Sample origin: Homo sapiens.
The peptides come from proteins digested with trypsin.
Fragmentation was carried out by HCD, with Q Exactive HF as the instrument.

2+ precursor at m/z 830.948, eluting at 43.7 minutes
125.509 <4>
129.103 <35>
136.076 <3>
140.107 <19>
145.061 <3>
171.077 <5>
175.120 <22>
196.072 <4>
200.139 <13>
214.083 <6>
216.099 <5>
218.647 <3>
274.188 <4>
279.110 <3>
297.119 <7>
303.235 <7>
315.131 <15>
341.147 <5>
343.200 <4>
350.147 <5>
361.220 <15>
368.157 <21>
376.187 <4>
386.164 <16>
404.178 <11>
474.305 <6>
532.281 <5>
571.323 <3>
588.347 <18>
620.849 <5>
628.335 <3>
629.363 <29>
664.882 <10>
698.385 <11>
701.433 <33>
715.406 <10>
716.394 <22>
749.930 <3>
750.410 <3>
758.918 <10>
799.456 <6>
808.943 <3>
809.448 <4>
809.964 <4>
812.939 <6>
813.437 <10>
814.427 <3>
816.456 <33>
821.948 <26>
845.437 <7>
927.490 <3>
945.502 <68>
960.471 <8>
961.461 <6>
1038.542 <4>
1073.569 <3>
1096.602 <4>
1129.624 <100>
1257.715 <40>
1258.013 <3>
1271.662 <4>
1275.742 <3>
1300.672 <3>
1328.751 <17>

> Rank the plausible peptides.
GSSTAKK[+56.0262]EDINLSVR
Conf.: high, 90%
Other candidates: n/a

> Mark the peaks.
145.06 [b2] | 175.12 [y1] | 200.14 [internal-AK] | 214.08 [b3-H2O] | 274.19 [y2] | 315.13 [b4-H2O] | 361.22 [y3] | 386.16 [b5-H2O] | 404.18 [b5] | 474.31 [y4] | 571.32 [y5-NH3] | 588.35 [y5] | 620.85 [y10-NH3++] | 629.36 [y10++] | 664.88 [y11++] | 698.39 [b7-H2O] | 701.43 [y6] | 715.41 [y12++] | 716.39 [b7] | 750.41 [y13-NH3++] | 758.92 [y13++] | 816.46 [y7] | 821.95 [precursor-H2O++] | 845.44 [b8] | 927.49 [y8-H2O] | 945.50 [y8] | 960.47 [b9] | 1129.62 [y9] | 1257.72 [y10] | 1300.67 [b12] | 1328.75 [y11]

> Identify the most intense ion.
The annotation at m/z 1129.624 is y9, which stands for the last 9 residues (KEDINLSVR), charge 1+.